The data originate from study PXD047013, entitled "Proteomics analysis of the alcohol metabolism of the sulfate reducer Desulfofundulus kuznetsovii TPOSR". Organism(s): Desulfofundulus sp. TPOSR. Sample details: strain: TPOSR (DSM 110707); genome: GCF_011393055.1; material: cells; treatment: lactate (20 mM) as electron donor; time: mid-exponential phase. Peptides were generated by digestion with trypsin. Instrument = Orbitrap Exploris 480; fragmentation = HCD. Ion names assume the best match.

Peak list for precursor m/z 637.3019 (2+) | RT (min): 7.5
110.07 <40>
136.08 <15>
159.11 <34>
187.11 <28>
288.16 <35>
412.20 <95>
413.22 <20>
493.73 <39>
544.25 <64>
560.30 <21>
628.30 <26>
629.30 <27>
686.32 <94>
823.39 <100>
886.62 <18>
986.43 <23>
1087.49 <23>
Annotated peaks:
110.07 → immonium H
136.08 → immonium Y
159.11 → a2+
187.11 → b2+
288.16 → b3+
412.20 → y7++
413.22 → y3+
493.73 → y8++
544.25 → y9++
628.30 → precursor-H2O++
629.30 → y5+
686.32 → y6+
823.39 → y7+
986.43 → y8+
1087.49 → y9+
Top hit: SVTYHGSEHTR (99%)
Modified residues: none
Chemical formula: C53H80N18O19
Calculated mass: 1272.5847 Da
Error: +3.6 ppm
Explained intensity: 94%
Backbone bonds with an ion: 6 of 10
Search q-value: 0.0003
Protein match: HD domain-containing protein (SAMN02745219_02159, A0A1M6I0J0)
Specificity: one end was not made by the enzyme